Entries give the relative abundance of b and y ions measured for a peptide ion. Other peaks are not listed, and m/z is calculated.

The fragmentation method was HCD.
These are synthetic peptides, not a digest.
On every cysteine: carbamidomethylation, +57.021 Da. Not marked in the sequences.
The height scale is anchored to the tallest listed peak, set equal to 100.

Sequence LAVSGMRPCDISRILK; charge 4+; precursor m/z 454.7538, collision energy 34
766.9055/100 y13^2
723.3894/30 y12^2
185.1284/14 b2
147.1128/10 y1
551.3079/7 y9^2
511.6060/7 y13^3
729.4981/6 y6
616.4141/6 y5
694.8787/5 y11^2
1101.6085/4 y9
629.3585/3 y10^2
260.1969/3 y2
367.8744/3 y9^3
816.4396/2 y14^2
482.5954/2 y12^3
844.5251/1 y7
502.7815/1 y8^2
365.2527/1 y6^2
284.1969/1 b3

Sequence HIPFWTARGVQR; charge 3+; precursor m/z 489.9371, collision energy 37
609.3306/100 y10^2
251.1503/19 b2
175.1190/15 y1
665.8726/8 y11^2
459.2674/5 y4
560.8041/4 y9^2
487.2700/4 y8^2
303.1775/1 y2
394.2303/1 y7^2
787.4533/1 y7
343.7065/1 y6^2
973.5327/1 y8
615.3685/1 y5
686.4056/1 y6
681.3508/1 b5
402.2459/1 y3

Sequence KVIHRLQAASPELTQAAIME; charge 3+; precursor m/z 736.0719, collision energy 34
665.8831/100 b12^2
279.1009/92 y2
722.4252/69 b13^2
148.0604/49 y1
908.0154/39 b17^2
872.4968/33 b16^2
772.9490/30 b14^2
836.9783/25 b15^2
552.8354/20 b10^2
1039.5568/19 y19^2
1104.6637/8 b10
964.5574/8 b18^2
1017.6316/6 b9
875.5574/5 b7
509.3195/5 b9^2
392.1850/4 y3
341.2547/4 b3
601.3618/3 b11^2
228.1707/3 b2
634.4147/3 b5
946.5945/2 b8
1330.7590/2 b12
478.3136/2 b4
438.2823/1 b7^2
534.2592/1 y5

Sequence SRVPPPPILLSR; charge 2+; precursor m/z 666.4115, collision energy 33
989.6143/100 y9
244.1404/62 b2
495.3108/53 y9^2
343.2088/46 b3
1088.6826/37 y10
175.1190/20 y1
892.5615/19 y8
366.2136/18 b7^2
844.5040/15 b8
446.7844/13 y8^2
317.6872/13 b6^2
957.5880/13 b9
398.2580/12 y7^2
795.5087/11 y7
422.7556/10 b8^2
479.2976/9 b9^2
1157.7041/7 b11
1070.6721/6 b10
698.4559/4 y6
262.1510/3 y2
622.8955/3 y11^2
440.2616/2 b4
537.3143/2 b5
634.3671/2 b6
579.3557/1 b11^2
488.3191/1 y4
375.2350/1 y3
349.7316/1 y6^2
535.8397/1 b10^2